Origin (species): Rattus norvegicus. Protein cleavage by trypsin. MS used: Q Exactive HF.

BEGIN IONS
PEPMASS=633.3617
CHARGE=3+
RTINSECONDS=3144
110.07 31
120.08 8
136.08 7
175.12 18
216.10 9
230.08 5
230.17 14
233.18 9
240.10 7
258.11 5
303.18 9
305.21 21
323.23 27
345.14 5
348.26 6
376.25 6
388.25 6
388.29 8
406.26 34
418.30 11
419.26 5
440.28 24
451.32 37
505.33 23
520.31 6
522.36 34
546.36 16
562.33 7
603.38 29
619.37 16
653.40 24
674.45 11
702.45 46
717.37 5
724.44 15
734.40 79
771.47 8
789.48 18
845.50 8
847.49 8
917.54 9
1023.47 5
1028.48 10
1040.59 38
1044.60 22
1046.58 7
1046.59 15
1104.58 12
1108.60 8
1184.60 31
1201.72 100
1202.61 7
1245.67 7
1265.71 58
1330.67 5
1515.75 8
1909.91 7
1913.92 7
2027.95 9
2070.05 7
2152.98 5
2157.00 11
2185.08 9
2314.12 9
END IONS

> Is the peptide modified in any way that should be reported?
Yes, the peptide has a TMTpro tag on the N-terminus and a TMTpro tag on K12.

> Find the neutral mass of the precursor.
That works out to 1897.063 Da: (m/z − 1.00728) × 3.

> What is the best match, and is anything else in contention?
(tmtpro)-LQGVSQEQAMAK(tmtpro), near certain, 99%

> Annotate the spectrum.
b4 = 702.45, y1 = 451.32, y2 = 522.36, b3 = 603.38, y3 = 653.40, y2-NH3 = 505.33, tag ion = 305.21, b5 = 789.48, b2 = 546.36, y4 = 724.44, b1 = 418.30, a4 = 674.45, b6 = 917.54, b5-H2O = 771.47, b7 = 1046.58, b9 = 1245.67, internal SQE = 345.14

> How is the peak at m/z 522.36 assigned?
The peak at m/z 522.36 belongs to y2, i.e. the last 2 residues (AK), charge 1+.

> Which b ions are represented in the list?
b1, b2, b3, b4, b5, b6, b7 and b9.

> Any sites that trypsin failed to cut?
None.